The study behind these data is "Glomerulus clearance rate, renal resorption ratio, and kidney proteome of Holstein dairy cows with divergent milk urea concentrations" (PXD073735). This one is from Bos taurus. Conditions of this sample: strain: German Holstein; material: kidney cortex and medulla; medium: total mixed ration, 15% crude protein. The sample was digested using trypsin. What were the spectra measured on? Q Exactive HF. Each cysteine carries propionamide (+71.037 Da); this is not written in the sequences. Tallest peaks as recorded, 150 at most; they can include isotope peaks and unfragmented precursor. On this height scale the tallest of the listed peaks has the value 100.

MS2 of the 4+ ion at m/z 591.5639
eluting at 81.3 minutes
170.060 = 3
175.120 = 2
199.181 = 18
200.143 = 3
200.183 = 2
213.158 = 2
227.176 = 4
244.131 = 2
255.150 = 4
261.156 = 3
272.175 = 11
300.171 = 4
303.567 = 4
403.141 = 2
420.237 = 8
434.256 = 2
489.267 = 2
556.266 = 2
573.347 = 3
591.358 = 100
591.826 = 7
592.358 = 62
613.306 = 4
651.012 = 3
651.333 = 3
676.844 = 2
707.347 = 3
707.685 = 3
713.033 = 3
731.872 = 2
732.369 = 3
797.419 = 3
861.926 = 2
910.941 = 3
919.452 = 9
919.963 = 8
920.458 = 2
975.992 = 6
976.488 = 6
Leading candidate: ILWLDEIQHAVNEANKDINK
Certainty: strong
Precursor error: -0.7 ppm
Backbone bonds with an ion: 8 of 19
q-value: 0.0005
Protein: IQ motif containing GTPase activating protein 2 (IQGAP2, A0AAA9TLU6)
Protein's organism: Bos taurus
Measured neutral mass: 2362.226 Da
Residues whose order the peaks leave open: I7-Q8, H9-K16, D17-I18, N19-K20
Ions assigned:
ion	m/z
a2	199.181
a2 13C	200.183
b2	227.176
y2-NH3	244.131
y2	261.156
int LW-CO	272.175
int LW	300.171
y4	489.267
y16^3	613.306
y17^3	651.012
y12^2	676.844
y18^3	713.033
y13-H2O^2	731.872
y13-NH3^2	732.369
y14^2	797.419
y15^2	861.926
y16-NH3^2	910.941
y16^2	919.452
y17^2	975.992
y17^2 13C	976.488